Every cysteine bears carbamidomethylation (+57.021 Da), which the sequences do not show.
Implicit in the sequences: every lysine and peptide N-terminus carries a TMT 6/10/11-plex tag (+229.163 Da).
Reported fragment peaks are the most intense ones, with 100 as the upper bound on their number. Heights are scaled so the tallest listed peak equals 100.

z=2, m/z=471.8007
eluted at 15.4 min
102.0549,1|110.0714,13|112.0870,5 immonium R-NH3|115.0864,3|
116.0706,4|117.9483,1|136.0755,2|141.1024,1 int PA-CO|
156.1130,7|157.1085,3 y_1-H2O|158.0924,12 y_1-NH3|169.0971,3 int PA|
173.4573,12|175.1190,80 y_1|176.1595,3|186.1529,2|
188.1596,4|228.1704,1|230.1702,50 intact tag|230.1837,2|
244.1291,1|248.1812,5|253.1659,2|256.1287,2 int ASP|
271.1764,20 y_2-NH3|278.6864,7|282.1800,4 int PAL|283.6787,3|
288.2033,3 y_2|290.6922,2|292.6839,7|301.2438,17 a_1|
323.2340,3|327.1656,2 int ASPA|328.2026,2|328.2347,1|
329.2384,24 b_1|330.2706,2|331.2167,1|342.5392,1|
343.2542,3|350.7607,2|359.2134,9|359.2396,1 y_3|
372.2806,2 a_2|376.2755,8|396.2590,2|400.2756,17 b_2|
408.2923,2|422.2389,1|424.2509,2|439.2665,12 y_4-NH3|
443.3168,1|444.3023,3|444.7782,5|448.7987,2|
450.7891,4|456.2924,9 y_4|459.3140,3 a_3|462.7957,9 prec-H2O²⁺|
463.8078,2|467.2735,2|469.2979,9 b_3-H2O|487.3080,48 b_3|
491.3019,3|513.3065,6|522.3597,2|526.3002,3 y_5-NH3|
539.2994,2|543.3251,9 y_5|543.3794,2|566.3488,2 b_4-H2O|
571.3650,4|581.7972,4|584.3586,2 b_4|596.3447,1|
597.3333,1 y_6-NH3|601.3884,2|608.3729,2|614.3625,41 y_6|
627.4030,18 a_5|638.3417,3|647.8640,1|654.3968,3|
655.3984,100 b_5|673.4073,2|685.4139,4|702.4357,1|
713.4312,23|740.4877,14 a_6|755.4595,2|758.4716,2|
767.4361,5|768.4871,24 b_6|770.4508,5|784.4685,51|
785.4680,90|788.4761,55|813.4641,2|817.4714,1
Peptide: VASPALR (0.99)
PTMs: only the fixed ones
Chemical formula: C39[13C]4H76N11[15N]O11
Calculated monoisotopic mass: 941.5861 Da
Cleavages seen: 6 of 6
Organism: Homo sapiens
Order not fixed by the main ion series: none

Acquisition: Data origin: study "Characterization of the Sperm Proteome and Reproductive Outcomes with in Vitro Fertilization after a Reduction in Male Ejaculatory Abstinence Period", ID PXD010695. Source organism: Homo sapiens. Sample conditions: material: sperm from semen; clinical group: normal. Digest: trypsin. Acquisition: HCD on Orbitrap Fusion.